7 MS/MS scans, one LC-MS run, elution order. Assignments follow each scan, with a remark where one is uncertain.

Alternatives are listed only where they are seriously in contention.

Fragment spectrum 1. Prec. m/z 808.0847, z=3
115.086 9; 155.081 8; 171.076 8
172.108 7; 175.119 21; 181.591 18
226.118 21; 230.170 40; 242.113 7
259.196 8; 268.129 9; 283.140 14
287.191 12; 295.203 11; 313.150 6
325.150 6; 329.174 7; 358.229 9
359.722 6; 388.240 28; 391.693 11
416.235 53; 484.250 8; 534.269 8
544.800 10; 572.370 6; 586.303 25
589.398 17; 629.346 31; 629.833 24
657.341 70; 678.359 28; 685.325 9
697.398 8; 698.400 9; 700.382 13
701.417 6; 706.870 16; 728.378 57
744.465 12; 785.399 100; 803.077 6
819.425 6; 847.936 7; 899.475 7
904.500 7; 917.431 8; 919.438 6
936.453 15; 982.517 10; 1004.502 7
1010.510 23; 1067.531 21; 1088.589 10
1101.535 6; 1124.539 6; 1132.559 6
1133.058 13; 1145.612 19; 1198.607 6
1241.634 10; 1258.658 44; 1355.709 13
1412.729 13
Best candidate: (tmt)-GEP(ox)GAAGPQGPP(ox)GPSGEEGK(tmt)R
Estimated probability: 0.75
Other possibilities: another sequence or form [0.25]
Fragment assignments: y1 +R (175.119), y3 +GK(tmt) (589.398), y3^2+ (295.203), y4^2+ +E (359.722), y6 +GE (904.500), y8 +PS (1088.589), y8^2+ (544.800), y9 +G (1145.612), y10 +P(ox) (1258.658), y10^2+ (629.833), y11 +P (1355.709), y11^2+ (678.359), y12 +G (1412.729), y12^2+ (706.870), y14^2+ +PQ (819.425), y15^2+ +G (847.936), b1 +(tmt)-G (287.191), b2 +E (416.235), b4 +P(ox)G (586.303), b5 +A (657.341), b6 +A (728.378), b7 +G (785.399), b9 +PQ (1010.510), b10 +G (1067.531), y3-NH3 (572.370), y4-NH3 (701.417), y10-NH3 (1241.634), a1 (259.196), a2 (388.240), a5 (629.346), a6 (700.382), a9 (982.517), int(GP) (155.081), int(P(ox)G) (171.076), int(PQ) (226.118), int(P(ox)GA) (242.113), int(GPP(ox)) (268.129), int(GPQ) (283.140), int(P(ox)GAA) (313.150), int(GPP(ox)G) (325.150), cleaved tag (230.170)

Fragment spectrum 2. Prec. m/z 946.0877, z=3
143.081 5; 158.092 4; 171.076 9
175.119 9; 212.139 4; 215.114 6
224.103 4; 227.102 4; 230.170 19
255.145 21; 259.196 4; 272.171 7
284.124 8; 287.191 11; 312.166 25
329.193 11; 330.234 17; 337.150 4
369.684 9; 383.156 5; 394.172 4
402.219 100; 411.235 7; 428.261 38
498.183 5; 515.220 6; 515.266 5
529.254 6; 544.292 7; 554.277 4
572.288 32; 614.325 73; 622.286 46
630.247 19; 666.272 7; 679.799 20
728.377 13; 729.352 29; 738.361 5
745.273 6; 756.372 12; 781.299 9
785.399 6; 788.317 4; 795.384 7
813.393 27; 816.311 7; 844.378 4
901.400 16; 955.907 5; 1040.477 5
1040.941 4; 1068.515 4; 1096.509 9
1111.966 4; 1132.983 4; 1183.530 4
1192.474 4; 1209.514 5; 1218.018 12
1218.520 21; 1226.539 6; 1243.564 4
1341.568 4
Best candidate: (tmt)-GDP(ox)GPSGP(ox)P(ox)GPP(ox)GDDGERGDDGEVGPR
Estimated probability: 0.70
Other possibilities: another sequence or form [0.30]
Fragment assignments: y1 +R (175.119), y2 +P (272.171), y3 +G (329.193), y4 +V (428.261), y6 +GE (614.325), y7 +D (729.352), y8 +D (844.378), y9 +G (901.400), y10^2+ +R (529.254), y12 +GE (1243.564), y12^2+ (622.286), y13^2+ +D (679.799), y19^2+ (955.907), y21^2+ +GP(ox) (1040.941), y23^2+ +PS (1132.983), y25^2+ +P(ox)G (1218.018), b1 +(tmt)-G (287.191), b2 +D (402.219), b3 +P(ox) (515.266), b4 +G (572.288), b6 +PS (756.372), b7 +G (813.393), b10 +P(ox)P(ox)G (1096.509), b21^2+ (1111.966), y1-NH3 (158.092), y2-NH3 (255.145), y3-NH3 (312.166), y4-NH3 (411.235), y10-NH3 (1040.477), y12-NH3 (1226.539), y13-NH3 (1341.568), y25-NH3^2+ (1209.514), b4-H2O (554.277), b6-H2O (738.361), b7-H2O (795.384), a1 (259.196), a4 (544.292), a6 (728.377), a7 (785.399), a10 (1068.515), int(P(ox)G-CO) (143.081), int(P(ox)G) (171.076), int(P(ox)P(ox)) (227.102), int(GP(ox)P(ox)) (284.124), int(DP(ox)GP) (383.156), int(PP(ox)GDD) (498.183), cleaved tag (230.170), y25^2+ 13C (1218.520)

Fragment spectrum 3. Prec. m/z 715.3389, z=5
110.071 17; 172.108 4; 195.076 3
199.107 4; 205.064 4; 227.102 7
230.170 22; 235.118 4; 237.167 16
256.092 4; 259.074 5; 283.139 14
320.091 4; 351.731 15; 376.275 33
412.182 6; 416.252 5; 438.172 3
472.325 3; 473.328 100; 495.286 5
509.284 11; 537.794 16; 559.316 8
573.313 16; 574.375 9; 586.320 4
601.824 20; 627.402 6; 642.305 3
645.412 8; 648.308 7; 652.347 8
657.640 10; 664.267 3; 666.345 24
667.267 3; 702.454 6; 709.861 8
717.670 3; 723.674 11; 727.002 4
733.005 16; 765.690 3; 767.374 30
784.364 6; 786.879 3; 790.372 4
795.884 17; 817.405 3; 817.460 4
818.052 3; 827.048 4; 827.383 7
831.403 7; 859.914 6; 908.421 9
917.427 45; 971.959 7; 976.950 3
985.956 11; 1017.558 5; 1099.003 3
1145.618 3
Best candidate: (tmt)-K(tmt)DEGEGAGESDGAGDHPEP(ox)GQEMGDATPK(tmt) with an M+1 precursor
Estimated probability: 0.65
Other possibilities: (tmt)-K(tmt)DEGEGAGESDGAGDHPEPGQEM(ox)GDATPK(tmt) with an M+1 precursor [0.30]
Fragment assignments, assuming the first: y1 +K(tmt) (376.275), y2 +P (473.328), y2^2+ (237.167), y3 +T (574.375), y4 +A (645.412), y6 +GD (817.460), b2 +(tmt)-K(tmt)D (702.454), b2^2+ (351.731), b3^2+ +E (416.252), b5 +GE (1017.558), b5^2+ (509.284), b6^2+ +G (537.794), b7 +A (1145.618), b7^2+ (573.313), b8^2+ +G (601.824), b9^2+ +E (666.345), b10^2+ +S (709.861), b11^2+ +D (767.374), b12^2+ +G (795.884), b13^2+ +A (831.403), b14^2+ +G (859.914), b15^2+ +D (917.427), b16^2+ +H (985.956), b16^3+ (657.640), b18^2+ +PE (1099.003), b18^3+ (733.005), y4-H2O (627.402), b12-H2O^2+ (786.879), b15-H2O^2+ (908.421), b16-H2O^2+ (976.950), int(TP) (199.107), int(PE) (227.102), int(HP) (235.118), H immonium (110.071), cleaved tag (230.170)

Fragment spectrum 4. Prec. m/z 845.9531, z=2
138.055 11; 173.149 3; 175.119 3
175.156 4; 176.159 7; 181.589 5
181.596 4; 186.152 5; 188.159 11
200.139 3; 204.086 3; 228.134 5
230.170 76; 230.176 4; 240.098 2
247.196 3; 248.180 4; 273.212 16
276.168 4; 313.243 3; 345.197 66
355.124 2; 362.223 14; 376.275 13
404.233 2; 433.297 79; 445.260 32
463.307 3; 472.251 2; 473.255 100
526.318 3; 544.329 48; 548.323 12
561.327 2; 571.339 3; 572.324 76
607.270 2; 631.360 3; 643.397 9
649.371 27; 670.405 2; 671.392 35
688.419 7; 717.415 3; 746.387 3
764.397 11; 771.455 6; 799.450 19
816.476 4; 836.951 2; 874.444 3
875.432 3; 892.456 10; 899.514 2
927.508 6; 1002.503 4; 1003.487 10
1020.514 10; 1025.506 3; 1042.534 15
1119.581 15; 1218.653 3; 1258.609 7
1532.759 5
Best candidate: (tmt)-DQVVQQN(deam)TDGK(tmt)
Estimated probability: 0.99
Other possibilities: none found
Matched intensity: 83%
Fragment assignments: y1 +K(tmt) (376.275), y2 +G (433.297), y3 +D (548.323), y4 +T (649.371), y5 +N(deam) (764.397), y6 +Q (892.456), y7 +Q (1020.514), y8 +V (1119.581), y9 +V (1218.653), b1 +(tmt)-D (345.197), b2 +Q (473.255), b3 +V (572.324), b4 +V (671.392), b5 +Q (799.450), b6 +Q (927.508), b7 +N(deam) (1042.534), b9 +TD (1258.609), y4-H2O (631.360), y5-H2O (746.387), y6-H2O (874.444), y6-NH3 (875.432), y7-H2O (1002.503), y7-NH3 (1003.487), b7-NH3 (1025.506), a2 (445.260), a3 (544.329), a4 (643.397), a5 (771.455), a6 (899.514), precursor-H2O^2+ (836.951), int(QV-CO) (200.139), int(QV) (228.134), cleaved tag (230.170)

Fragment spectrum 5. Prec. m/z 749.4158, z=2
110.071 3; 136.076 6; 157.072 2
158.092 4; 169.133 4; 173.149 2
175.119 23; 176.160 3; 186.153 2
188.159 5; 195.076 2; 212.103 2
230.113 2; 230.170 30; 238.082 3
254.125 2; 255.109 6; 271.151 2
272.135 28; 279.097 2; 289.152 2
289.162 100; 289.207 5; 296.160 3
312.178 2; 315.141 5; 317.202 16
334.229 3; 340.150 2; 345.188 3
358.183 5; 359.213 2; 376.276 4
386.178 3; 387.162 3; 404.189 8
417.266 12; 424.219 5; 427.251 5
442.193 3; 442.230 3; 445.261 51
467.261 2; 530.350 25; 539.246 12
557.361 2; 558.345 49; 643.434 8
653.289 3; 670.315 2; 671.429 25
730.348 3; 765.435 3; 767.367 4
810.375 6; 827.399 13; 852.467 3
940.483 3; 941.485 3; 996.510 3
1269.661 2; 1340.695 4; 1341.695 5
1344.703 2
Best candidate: (tmt)-SQLLPPTQN(deam)NR
Estimated probability: 0.99
Other possibilities: none found
Matched intensity: 81%
Fragment assignments: y1 +R (175.119), y2 +N (289.162), y3 +N(deam) (404.189), y6 +PTQ (730.348), y7 +P (827.399), y8 +L (940.483), b1 +(tmt)-S (317.202), b2 +Q (445.261), b3 +L (558.345), b4 +L (671.429), y1-NH3 (158.092), y2-H2O (271.151), y2-NH3 (272.135), y3-H2O (386.178), y3-NH3 (387.162), y7-NH3 (810.375), b2-H2O (427.251), a1 (289.207), a2 (417.266), a3 (530.350), a4 (643.434), int(TQ-H2O) (212.103), int(TQ) (230.113), int(PPT) (296.160), int(PPTQ) (424.219), int(PTQN(deam)) (442.193), int(PPTQN(deam)) (539.246), int(PPTQN(deam)N) (653.289), cleaved tag (230.170), y8 13C (941.485)

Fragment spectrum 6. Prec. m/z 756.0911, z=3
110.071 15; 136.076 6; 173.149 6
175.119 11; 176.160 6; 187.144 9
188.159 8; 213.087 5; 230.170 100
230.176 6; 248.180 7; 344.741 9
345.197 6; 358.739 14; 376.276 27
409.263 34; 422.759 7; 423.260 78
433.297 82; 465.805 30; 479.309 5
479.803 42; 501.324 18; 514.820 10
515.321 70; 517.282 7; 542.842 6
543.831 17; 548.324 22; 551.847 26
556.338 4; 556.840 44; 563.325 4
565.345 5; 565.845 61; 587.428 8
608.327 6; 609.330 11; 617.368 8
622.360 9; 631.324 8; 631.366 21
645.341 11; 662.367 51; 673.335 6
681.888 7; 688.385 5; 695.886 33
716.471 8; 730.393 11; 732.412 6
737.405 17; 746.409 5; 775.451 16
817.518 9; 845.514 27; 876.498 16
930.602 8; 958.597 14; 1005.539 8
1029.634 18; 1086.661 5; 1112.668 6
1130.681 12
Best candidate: (tmt)-K(tmt)EEIATMETINN(deam)GK(tmt)
Estimated probability: 0.99
Other possibilities: none found
Matched intensity: 71%
Fragment assignments: y1 +K(tmt) (376.276), y2 +G (433.297), y3 +N(deam) (548.324), y4 +N (662.367), y5 +I (775.451), y6 +T (876.498), y7 +E (1005.539), b1 +(tmt)-K(tmt) (587.428), b2 +E (716.471), b2^2+ (358.739), b3 +E (845.514), b3^2+ (423.260), b4 +I (958.597), b4^2+ (479.803), b5 +A (1029.634), b5^2+ (515.321), b6 +T (1130.681), b6^2+ (565.845), b7^2+ +M (631.366), b8^2+ +E (695.886), b9^2+ +T (746.409), y4-NH3 (645.341), b6-H2O (1112.668), b6-H2O^2+ (556.840), b7-H2O^2+ (622.360), b9-H2O^2+ (737.405), a3 (817.518), a4 (930.602), cleaved tag (230.170)

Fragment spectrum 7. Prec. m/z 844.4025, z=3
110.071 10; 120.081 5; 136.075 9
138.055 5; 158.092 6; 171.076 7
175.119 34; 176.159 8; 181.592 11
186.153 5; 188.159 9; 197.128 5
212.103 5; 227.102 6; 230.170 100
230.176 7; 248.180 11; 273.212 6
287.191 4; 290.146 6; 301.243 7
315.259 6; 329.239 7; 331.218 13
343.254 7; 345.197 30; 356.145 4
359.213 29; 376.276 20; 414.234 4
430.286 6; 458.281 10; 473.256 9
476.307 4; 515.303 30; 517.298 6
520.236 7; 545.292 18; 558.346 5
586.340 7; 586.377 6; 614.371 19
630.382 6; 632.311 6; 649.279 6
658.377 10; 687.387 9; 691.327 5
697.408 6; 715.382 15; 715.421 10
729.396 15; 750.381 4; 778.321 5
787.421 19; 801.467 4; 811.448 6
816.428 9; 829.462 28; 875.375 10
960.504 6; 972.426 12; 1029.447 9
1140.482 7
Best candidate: (tmt)-EVGVTNMQLGDQGPPEETEDR with an M+1 precursor
Estimated probability: 0.99
Other possibilities: none found
Matched intensity: 53%
Fragment assignments: y1 +R (175.119), y2 +D (290.146), y4 +TE (520.236), y5 +E (649.279), y6 +E (778.321), y7 +P (875.375), y8 +P (972.426), y9 +G (1029.447), b1 +(tmt)-E (359.213), b2 +V (458.281), b3 +G (515.303), b4 +V (614.371), b5 +T (715.421), b6 +N (829.462), b7 +M (960.504), y1-NH3 (158.092), y10-NH3 (1140.482), b5-H2O (697.408), b6-H2O (811.448), a1 (331.218), a2 (430.286), a4 (586.377), a6 (801.467), int(PEE) (356.145), cleaved tag (230.170)

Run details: Derived from Sus scrofa domesticus. Conditions of this sample: material: lung tissue; tmt mix: control and hydrogen sulfide inhalation lung samples; fraction: fraction 4. Protein cleavage by trypsin. Peptides were fragmented with HCD and the spectra were recorded on Orbitrap Fusion Lumos.